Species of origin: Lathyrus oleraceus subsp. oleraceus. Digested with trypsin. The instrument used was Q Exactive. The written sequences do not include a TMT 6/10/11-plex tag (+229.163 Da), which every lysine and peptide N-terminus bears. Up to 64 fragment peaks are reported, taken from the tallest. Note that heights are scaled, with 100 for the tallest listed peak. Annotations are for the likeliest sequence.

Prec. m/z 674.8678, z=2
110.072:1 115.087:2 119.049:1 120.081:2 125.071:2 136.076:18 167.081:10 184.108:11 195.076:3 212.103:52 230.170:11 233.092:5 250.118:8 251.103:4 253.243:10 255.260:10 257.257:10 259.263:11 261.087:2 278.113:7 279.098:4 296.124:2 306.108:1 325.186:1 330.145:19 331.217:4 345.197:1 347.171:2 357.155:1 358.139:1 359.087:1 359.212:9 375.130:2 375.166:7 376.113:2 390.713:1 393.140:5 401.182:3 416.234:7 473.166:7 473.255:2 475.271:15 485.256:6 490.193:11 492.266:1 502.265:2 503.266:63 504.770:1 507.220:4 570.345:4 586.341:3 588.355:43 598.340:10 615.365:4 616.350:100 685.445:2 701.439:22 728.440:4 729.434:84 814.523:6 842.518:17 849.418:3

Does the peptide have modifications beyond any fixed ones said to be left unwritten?
None.

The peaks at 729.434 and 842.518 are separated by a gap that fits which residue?
The gap is 113.084, which matches leucine or isoleucine (L/I), residue mass 113.084.

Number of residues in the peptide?
Its length is 10 residues.

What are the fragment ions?
y2 +YN (296.124); y4 +PN (507.220); b1 +E (359.212); b2 +G (416.234); b3 +S (503.266); b4 +L (616.350); b5 +L (729.434); b6 +L (842.518); y2-H2O (278.113); y2-NH3 (279.098); y3-NH3 (393.140); y4-NH3 (490.193); b3-H2O (485.256); b4-H2O (598.340); a1 (331.217); a3 (475.271); a4 (588.355); a5 (701.439); a6 (814.523); int(PN-CO) (184.108); int(PN) (212.103); int(LPN) (325.186); int(PNY) (375.166); immonium Y (136.076); intact tag (230.170)

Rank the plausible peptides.
EGSLLLPNYN [high]